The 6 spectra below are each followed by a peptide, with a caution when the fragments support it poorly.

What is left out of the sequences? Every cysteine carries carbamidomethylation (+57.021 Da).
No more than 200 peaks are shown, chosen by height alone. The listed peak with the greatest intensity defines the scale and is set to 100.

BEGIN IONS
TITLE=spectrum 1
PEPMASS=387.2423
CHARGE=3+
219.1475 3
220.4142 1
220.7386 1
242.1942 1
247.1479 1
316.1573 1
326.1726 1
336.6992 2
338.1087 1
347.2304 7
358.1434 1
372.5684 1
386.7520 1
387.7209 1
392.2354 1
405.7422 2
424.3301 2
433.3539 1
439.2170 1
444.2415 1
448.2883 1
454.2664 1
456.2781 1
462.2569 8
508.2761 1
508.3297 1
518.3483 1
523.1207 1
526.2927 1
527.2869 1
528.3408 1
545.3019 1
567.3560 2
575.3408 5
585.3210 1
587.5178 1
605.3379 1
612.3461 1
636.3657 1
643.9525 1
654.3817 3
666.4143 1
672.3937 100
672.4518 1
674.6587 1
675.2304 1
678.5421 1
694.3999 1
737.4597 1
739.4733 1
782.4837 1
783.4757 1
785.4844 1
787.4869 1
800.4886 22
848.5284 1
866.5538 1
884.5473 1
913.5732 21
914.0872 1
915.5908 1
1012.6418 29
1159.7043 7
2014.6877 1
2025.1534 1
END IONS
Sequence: FVIKPIDK[Lactyl]K (likely, 75%)
Measured neutral mass: 1158.705 Da
Fragment matches: a2 219.1475; b2 247.1479; PID internal 326.1726; y5^2+ 336.6992; y2 347.2304; y6-NH3^2+ 392.2354; y3-H2O 444.2415; y7-H2O^2+ 448.2883; KPID internal 454.2664; y3 462.2569; y4 575.3408; y5-H2O 654.3817; y5 672.3937; y6-H2O 782.4837; y6 800.4886; y7 913.5732; y8 1012.6418; precursor 1159.7043

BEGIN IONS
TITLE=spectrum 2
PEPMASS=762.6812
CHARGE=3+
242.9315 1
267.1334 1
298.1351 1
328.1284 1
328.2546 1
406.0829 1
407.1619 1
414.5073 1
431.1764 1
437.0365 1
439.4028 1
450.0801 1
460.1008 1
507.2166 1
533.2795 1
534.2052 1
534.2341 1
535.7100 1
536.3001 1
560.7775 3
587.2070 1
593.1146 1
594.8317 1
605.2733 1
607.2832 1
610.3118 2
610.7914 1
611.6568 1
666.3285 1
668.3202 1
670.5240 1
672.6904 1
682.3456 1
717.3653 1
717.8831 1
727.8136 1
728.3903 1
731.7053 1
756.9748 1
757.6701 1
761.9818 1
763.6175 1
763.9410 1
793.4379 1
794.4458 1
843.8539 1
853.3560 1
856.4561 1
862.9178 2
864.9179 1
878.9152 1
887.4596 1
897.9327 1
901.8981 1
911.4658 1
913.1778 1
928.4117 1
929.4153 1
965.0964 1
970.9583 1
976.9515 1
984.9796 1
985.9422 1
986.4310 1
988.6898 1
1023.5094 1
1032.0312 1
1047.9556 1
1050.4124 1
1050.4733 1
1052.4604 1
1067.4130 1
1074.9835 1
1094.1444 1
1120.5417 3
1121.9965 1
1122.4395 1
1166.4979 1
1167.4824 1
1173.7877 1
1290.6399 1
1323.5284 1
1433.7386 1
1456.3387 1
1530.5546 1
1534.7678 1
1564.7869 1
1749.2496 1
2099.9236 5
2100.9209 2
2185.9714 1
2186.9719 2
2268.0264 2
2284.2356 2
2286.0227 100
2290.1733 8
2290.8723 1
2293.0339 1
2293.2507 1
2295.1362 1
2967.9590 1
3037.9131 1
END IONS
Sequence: VSEDMCMK[hydroxyisobutyryl]VPDDPEHLAAR (toss-up, 40%)
Measured neutral mass: 2285.022 Da
Fragment matches: b4 431.1764; y10^2+ 560.7775; y11^2+ 610.3118; y12^2+ 717.3653; y7 793.4379; y14^2+ 862.9178; y16-H2O^2+ 976.9515; y16^2+ 985.9422; y9 1023.5094; b18-NH3^2+ 1047.9556; b8-NH3 1050.4124; y17^2+ 1050.4733; b8 1067.4130; y10 1120.5417; b9 1166.4979; y12 1433.7386; y13 1564.7869; y17 2099.9236; y17 isotope 2100.9209; y18 2186.9719; precursor 2286.0227

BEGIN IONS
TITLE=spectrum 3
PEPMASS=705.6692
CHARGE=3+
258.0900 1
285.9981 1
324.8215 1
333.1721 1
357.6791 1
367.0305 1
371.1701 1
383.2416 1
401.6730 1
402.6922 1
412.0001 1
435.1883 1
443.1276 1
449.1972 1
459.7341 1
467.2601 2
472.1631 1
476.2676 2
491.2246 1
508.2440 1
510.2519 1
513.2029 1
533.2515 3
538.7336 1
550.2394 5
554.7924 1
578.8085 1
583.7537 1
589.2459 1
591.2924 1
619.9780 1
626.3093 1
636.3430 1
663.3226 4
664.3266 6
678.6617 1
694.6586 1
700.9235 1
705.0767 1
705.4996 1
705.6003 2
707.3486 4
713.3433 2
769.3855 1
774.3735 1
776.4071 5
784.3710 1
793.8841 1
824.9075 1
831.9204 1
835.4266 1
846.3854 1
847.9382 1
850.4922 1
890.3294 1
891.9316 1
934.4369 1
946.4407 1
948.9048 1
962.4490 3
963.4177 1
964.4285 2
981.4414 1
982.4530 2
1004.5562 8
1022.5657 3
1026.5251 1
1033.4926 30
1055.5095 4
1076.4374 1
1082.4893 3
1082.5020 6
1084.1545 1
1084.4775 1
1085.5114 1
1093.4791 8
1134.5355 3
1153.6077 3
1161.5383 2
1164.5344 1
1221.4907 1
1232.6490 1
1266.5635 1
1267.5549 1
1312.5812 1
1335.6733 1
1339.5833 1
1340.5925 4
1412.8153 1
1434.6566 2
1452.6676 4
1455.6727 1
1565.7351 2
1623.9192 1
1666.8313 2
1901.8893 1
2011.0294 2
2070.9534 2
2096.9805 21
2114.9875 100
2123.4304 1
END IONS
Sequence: LK[Lactyl]HGYYM[Oxidation]TPCILTNCR (long shot, 35%)
Measured neutral mass: 2113.986 Da
Fragment matches: y3 449.1972; b7^2+ 491.2246; y8-H2O^2+ 508.2440; y4 550.2394; y5 663.3226; b12-H2O^2+ 774.3735; y6 776.4071; b7-NH3 964.4285; b7 981.4414; y8 1033.4926; b8 1082.5020; y9 1134.5355; b9-H2O 1161.5383; b10 1339.5833; b11-H2O 1434.6566; b11 1452.6676; b12 1565.7351; precursor 2114.9875

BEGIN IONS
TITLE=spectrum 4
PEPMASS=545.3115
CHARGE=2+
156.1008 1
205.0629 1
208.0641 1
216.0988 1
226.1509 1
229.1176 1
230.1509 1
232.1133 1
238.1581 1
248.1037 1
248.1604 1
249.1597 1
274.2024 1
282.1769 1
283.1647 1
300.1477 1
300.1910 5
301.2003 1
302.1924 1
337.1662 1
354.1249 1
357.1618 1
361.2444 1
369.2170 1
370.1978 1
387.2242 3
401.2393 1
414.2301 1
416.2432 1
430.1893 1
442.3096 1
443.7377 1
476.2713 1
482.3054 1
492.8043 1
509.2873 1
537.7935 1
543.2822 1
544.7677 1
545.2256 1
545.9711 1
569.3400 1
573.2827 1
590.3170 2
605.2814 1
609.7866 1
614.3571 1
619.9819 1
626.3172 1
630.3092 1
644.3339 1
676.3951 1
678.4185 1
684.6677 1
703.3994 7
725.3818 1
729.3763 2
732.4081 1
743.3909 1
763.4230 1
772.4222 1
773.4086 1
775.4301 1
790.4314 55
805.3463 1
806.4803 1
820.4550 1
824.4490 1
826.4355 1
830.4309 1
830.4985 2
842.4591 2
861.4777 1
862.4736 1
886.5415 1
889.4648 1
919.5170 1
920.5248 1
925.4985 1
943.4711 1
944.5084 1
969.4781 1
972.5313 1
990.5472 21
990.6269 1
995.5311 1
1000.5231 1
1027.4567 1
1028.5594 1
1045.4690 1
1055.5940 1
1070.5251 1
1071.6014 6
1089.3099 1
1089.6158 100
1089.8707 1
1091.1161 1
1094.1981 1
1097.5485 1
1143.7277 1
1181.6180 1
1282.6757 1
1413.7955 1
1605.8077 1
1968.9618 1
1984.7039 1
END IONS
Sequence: VK[Lactyl]SLNDITK (likely, 75%)
Measured neutral mass: 1088.608 Da
Fragment matches: DI internal 229.1176; y2-H2O 230.1509; y2 248.1604; b2-NH3 283.1647; b2 300.1910; y3 361.2444; b3-H2O 369.2170; b3-NH3 370.1978; b3 387.2242; K[Lactyl]SL internal 401.2393; y4 476.2713; y5-NH3 573.2827; y5 590.3170; b5 614.3571; y6 703.3994; b6 729.3763; y7-H2O 772.4222; y7-NH3 773.4086; y7 790.4314; b7-H2O 824.4490; b7 842.4591; b8-H2O 925.4985; y8-H2O 972.5313; y8 990.5472; precursor 1089.6158

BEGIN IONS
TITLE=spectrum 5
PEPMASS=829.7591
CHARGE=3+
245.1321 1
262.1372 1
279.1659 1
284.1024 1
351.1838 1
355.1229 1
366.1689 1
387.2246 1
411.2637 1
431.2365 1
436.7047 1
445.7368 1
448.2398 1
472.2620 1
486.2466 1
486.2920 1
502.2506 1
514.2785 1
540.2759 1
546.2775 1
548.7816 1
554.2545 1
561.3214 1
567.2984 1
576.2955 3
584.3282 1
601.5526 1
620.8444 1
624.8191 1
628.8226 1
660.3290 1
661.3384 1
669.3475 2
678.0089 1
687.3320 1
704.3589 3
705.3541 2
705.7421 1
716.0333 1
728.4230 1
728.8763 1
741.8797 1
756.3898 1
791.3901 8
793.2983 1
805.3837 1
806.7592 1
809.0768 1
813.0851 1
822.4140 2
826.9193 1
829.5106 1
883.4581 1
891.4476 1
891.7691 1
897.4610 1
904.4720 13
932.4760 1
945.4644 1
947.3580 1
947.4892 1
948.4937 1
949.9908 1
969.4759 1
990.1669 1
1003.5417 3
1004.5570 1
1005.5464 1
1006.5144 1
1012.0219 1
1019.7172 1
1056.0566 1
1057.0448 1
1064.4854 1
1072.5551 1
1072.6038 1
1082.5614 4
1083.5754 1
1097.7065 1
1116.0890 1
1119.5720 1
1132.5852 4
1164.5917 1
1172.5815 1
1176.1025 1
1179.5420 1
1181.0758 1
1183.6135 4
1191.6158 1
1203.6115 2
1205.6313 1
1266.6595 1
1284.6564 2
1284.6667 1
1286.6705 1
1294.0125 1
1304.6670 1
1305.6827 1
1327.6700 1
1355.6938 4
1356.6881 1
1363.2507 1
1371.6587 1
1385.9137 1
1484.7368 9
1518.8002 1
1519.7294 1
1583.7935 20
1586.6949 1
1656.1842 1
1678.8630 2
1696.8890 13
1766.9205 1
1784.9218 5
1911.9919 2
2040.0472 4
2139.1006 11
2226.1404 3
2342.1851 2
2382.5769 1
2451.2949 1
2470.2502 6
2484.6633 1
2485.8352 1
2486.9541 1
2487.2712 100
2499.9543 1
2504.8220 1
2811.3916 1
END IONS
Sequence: HIDDK[Glutaryl]VFLTTAEVISQQVSDK (very likely, 90%)
Molecular formula: C109H175N27O39; Calculated monoisotopic mass: 2486.2540 Da; Intensity explained: 81%; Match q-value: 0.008; Species: Mus musculus; Measured neutral mass: 2486.255 Da
Fragment matches: y2 262.1372; LTTA internal 387.2246; y4 448.2398; y5 576.2955; b11-H2O^2+ 669.3475; y6-NH3 687.3320; y6 704.3589; y7 791.3901; b6-NH3 805.3837; b6 822.4140; b15-H2O^2+ 883.4581; y8 904.4720; b16-H2O^2+ 947.4892; b7 969.4759; y9 1003.5417; b17-NH3^2+ 1012.0219; b8 1082.5614; y10 1132.5852; b9 1183.6135; y11 1203.6115; b10-H2O 1266.6595; b10 1284.6564; y12-H2O 1286.6705; y12 1304.6670; b11 1355.6938; b11 isotope 1356.6881; b12 1484.7368; y14 1518.8002; b13 1583.7935; b14-H2O 1678.8630; b14 1696.8890; b15-NH3 1766.9205; b16 1911.9919; b17 2040.0472; b18 2139.1006; b19 2226.1404; precursor 2487.2712

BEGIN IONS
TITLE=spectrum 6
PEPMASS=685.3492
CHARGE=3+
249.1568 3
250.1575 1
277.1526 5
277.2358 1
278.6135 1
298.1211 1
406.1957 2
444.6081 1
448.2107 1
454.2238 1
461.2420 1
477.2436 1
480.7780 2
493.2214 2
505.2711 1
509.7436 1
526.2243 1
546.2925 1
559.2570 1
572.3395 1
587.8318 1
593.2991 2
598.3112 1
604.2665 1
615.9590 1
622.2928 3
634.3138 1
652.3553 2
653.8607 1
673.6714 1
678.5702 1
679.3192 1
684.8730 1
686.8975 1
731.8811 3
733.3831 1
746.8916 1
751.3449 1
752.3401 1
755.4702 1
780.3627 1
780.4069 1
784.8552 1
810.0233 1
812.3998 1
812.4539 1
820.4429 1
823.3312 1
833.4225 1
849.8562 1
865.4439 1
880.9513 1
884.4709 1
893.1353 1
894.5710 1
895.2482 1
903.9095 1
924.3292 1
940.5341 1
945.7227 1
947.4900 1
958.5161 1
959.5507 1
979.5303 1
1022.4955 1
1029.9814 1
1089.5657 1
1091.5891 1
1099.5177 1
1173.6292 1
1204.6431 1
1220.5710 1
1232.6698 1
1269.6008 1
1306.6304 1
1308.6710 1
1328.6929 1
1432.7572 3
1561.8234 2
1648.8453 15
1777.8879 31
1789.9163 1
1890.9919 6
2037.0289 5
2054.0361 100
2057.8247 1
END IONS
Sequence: YLESVRPLMK[hydroxyisobutyryl]EGDFQR (long shot, 30%)
Measured neutral mass: 2053.026 Da
Fragment matches: a2 249.1568; a2 isotope 250.1575; b2 277.1526; b3 406.1957; b4 493.2214; y14^3+ 593.2991; y5 622.2928; b10^2+ 652.3553; y11^2+ 731.8811; y6 751.3449; y14-NH3^2+ 880.9513; b8-H2O 940.5341; b8 958.5161; b9 1089.5657; y10 1306.6304; b11 1432.7572; y12 1561.8234; y13 1648.8453; y14 1777.8879; y15 1890.9919; precursor 2054.0361

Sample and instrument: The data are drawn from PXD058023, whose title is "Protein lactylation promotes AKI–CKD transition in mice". Species of origin: Mus musculus. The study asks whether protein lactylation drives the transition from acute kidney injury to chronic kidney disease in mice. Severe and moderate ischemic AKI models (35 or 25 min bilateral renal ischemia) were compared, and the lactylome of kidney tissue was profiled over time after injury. Enzymatic digestion was performed using trypsin. MS instrument: timsTOF Pro. Processing: isotope clusters collapsed and converted to charge 1; other peaks left as measured.